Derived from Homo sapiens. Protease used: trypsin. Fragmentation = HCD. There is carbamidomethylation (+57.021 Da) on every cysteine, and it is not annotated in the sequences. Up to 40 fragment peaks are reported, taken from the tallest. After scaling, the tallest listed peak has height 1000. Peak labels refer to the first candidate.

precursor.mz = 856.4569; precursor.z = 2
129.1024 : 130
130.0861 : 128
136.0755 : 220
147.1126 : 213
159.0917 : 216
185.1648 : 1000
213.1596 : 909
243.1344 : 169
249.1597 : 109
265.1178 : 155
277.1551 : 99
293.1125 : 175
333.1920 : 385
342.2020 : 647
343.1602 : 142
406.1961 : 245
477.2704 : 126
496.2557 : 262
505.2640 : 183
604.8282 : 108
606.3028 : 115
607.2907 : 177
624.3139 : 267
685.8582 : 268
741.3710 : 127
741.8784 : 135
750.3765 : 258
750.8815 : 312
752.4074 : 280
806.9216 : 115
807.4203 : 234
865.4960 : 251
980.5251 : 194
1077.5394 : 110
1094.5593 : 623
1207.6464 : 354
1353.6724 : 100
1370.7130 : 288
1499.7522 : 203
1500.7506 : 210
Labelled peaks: 147.1126 [y1 +K] | 333.1920 [y2 +W] | 496.2557 [y3 +Y] | 624.3139 [y4 +Q] | 752.4074 [y5 +K] | 865.4960 [y6 +L] | 980.5251 [y7 +D] | 1094.5593 [y8 +N] | 1207.6464 [y9 +L] | 1370.7130 [y10 +Y] | 685.8582 [y10²⁺] | 1499.7522 [y11 +E] | 750.3765 [y11²⁺] | 806.9216 [y12²⁺ +L] | 213.1596 [b2 +VL] | 342.2020 [b3 +E] | 505.2640 [b4 +Y] | 129.1024 [y1-H2O] | 130.0861 [y1-NH3] | 606.3028 [y4-H2O] | 607.2907 [y4-NH3] | 1077.5394 [y8-NH3] | 1353.6724 [y10-NH3] | 741.3710 [y11-H2O²⁺] | 185.1648 [a2] | 477.2704 [a4] | 243.1344 [internal LE] | 249.1597 [internal YL-CO] | 265.1178 [internal EY-CO] | 277.1551 [internal YL] | 293.1125 [internal EY] | 343.1602 [internal LND] | 406.1961 [internal LEY] | 136.0755 [immonium Y] | 159.0917 [immonium W] | 741.8784 [y11-H2O²⁺ M+1] | 750.8815 [y11²⁺ M+1] | 1500.7506 [y11 M+1]
Possible peptides:
- VLEYLNDLKQYWK [confident, 99%]
Modifications: none
Chemical formula: C82H122N18O22
Monoisotopic mass: 1710.8981 Da
Precursor error: +0.7 ppm
Share of listed intensity explained: 97%
From protein: Multiple inositol polyphosphate phosphatase 1 (MINPP1, Q9UNW1)
Position in protein: 312-324
Precursor neutral mass: 1710.899 Da
Stretches of unproven order: none